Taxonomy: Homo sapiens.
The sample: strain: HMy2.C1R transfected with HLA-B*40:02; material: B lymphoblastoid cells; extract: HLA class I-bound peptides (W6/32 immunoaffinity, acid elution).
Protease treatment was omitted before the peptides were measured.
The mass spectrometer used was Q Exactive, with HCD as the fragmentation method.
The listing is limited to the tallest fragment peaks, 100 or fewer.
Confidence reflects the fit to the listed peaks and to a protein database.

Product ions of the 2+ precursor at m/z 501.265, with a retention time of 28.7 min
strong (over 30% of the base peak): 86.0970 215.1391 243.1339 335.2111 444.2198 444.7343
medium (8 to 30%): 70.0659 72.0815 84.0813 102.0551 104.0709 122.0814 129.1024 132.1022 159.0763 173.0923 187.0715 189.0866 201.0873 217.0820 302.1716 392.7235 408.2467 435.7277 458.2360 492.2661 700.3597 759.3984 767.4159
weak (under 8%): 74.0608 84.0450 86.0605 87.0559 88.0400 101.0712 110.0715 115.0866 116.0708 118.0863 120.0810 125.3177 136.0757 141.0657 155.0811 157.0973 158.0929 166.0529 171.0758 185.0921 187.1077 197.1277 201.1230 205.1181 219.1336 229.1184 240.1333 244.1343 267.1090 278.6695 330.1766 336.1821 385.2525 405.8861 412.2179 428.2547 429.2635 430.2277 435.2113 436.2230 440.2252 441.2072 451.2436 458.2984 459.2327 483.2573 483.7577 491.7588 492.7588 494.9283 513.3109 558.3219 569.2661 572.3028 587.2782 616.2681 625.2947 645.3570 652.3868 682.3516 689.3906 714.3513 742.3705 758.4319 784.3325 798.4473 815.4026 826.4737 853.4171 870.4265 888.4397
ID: LENSKQPSV (confidence 0.99)
PTMs: none | Elemental formula: C42H72N12O16 | Matched intensity: 42% | Bonds covered: 8 of 8 | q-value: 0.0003 | Precursor neutral mass: 1000.515 Da
Fragment assignments: 118.09 -> y1, 205.12 -> y2, 302.17 -> y3, 430.23 -> y4, 558.32 -> y5, 645.36 -> y6, 759.40 -> y7, 888.44 -> y8, 243.13 -> b2, 572.30 -> b5, 700.36 -> b6, 187.11 -> y2-H2O, 412.22 -> y4-H2O, 742.37 -> y7-NH3, 870.43 -> y8-H2O, 682.35 -> b6-H2O, 215.14 -> a2, 492.27 -> precursor-H2O^2, 492.76 -> precursor-NH3^2, 330.18 -> internal-NSK, 458.24 -> internal-NSKQ, 70.07 -> imm P, 72.08 -> imm V, 84.05 -> imm E-H2O, 84.08 -> imm K-NH3, 86.10 -> imm L/I, 87.06 -> imm N, 101.07 -> imm Q, 102.06 -> imm E, 244.13 -> b2 13C